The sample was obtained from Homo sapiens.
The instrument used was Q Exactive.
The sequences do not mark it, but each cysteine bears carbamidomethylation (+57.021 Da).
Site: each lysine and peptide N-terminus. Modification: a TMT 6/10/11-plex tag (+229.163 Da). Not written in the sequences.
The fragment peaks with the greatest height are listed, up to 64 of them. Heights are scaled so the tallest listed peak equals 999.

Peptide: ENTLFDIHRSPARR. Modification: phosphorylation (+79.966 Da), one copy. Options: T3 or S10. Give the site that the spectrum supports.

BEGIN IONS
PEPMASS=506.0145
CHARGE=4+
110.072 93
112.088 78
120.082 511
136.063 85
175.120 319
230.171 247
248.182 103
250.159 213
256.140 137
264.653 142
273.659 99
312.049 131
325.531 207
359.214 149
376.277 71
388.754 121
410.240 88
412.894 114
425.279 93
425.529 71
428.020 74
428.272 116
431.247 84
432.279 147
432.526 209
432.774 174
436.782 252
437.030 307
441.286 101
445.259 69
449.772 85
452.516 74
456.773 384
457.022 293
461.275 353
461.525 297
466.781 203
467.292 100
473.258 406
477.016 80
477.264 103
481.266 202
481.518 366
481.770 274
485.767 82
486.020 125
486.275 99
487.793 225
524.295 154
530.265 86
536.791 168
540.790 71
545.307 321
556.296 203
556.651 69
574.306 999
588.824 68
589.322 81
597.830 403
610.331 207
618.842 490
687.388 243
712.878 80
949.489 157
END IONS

The modification resides on S10; written in full, ENTLFDIHRS[Phospho]PARR. The ion evidence from b3 at 574.306, b4 at 687.388 and b6 at 949.489 matches a modified S10 and not a modification on T3.

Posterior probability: 99%
Fragment ions:
mz,ion
175.120,y1
250.159,y4^2
359.214,b1
473.258,b2
574.306,b3
687.388,b4
949.489,b6
431.247,y7-98^2
487.793,y8-98^2
545.307,y9-98^2
618.842,y10-98^2
556.296,b3-18
712.878,b10-98^2
445.259,a2
481.518,precursor-98^4
110.072,H immonium
112.088,R-17 immonium
120.082,F immonium
230.171,whole tag
481.770,precursor-98^4 M+1